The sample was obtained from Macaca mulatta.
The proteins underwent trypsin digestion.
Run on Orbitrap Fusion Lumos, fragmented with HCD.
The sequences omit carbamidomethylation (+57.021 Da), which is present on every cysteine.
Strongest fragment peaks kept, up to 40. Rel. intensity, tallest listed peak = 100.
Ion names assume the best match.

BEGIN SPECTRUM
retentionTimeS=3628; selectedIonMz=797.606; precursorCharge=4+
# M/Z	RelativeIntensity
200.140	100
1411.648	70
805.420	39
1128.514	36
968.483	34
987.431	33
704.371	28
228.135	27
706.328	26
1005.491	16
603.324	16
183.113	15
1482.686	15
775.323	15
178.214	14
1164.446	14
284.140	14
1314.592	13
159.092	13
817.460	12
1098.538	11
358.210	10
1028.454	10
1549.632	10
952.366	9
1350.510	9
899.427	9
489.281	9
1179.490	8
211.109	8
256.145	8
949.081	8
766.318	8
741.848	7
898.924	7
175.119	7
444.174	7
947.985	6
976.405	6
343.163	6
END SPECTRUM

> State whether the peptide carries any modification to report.
No, none to report.

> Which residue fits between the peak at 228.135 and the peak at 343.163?
The residue matching the gap of 115.028 is aspartate (D), residue mass 115.027.

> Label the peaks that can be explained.
y1 175.119, y4 489.281, y5 603.324, y6 704.371, y7 805.420, y8 968.483, y9 1128.514, y10 1314.592, y11 1411.648, y11++ 706.328, y12 1482.686, y12++ 741.848, y15++ 898.924, y23+++ 949.081, y24+++ 987.431, b2 228.135, b3 343.163, b9 1179.490, b2-NH3 211.109, a2 200.140, int PW-CO 256.145, int PW 284.140, int PWC 444.174, W immonium 159.092, y15++ iso1 899.427

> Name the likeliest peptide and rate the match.
- NLDENYCRNPDGEKAPWCYTTNSQVR, probability 99%

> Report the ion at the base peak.
It is a2 at m/z 200.140: the first 2 residues (NL), charge 1+, minus CO.

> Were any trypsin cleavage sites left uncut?
2 found, after R8 and K14.

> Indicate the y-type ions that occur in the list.
y1, y4, y5, y6, y7, y8, y9, y10, y11, y12, y15, y23 and y24.

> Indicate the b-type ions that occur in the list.
b2, b3 and b9.